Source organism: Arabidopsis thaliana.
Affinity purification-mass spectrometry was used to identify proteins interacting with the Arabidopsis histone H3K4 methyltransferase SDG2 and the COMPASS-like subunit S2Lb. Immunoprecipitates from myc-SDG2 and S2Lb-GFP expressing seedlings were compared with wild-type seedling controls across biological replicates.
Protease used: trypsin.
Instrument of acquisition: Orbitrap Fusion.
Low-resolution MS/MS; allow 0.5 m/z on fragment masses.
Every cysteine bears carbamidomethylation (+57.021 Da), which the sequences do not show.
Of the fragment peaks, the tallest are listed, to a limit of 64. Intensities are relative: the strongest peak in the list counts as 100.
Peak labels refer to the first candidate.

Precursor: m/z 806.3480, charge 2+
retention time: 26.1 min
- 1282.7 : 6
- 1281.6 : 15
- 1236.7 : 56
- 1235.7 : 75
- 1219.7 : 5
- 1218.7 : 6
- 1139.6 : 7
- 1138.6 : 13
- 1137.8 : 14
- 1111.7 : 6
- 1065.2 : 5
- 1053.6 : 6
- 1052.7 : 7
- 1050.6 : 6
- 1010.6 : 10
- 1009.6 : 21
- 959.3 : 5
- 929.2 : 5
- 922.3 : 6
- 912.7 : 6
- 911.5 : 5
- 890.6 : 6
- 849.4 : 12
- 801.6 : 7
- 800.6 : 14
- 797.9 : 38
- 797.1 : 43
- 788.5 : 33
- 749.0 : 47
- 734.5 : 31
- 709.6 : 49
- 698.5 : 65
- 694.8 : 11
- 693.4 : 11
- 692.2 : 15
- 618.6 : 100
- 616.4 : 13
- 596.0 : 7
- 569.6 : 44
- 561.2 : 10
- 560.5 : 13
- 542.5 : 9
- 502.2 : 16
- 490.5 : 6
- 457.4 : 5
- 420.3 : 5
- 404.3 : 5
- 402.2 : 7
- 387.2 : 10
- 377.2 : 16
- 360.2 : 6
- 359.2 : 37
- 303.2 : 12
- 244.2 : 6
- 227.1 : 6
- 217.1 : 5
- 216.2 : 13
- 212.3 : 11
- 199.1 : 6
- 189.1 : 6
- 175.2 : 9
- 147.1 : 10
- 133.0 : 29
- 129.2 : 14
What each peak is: [(147.1, "y(1) +K"), (303.2, "y(2) +R"), (402.2, "y(3) +V"), (734.5, "y(7)"), (849.4, "y(8) +D"), (1009.6, "y(9) +C"), (1138.6, "y(10) +E"), (1235.7, "y(11) +P"), (618.6, "y(11) 2+"), (698.5, "y(12) 2+ +C"), (749.0, "y(13) 2+ +T"), (217.1, "b(2) +DT"), (377.2, "b(3) +C"), (129.2, "y(1)-H2O"), (1218.7, "y(11)-NH3"), (199.1, "b(2)-H2O"), (359.2, "b(3)-H2O"), (189.1, "a(2)"), (797.1, "precursor-H2O 2+"), (1010.6, "y(9) M+1"), (1139.6, "y(10) M+1"), (1219.7, "y(11)-NH3 M+1"), (1236.7, "y(11) M+1")]
Putative peptide: DTCPECDGAGFVRK (confidence 0.99)
Modified residues: only the fixed ones | Monoisotopic mass: 1610.6817 Da | Share of listed intensity explained: 55% | Cleavages seen: 10 of 13 | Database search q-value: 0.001 | Order taken from the database: G8-F11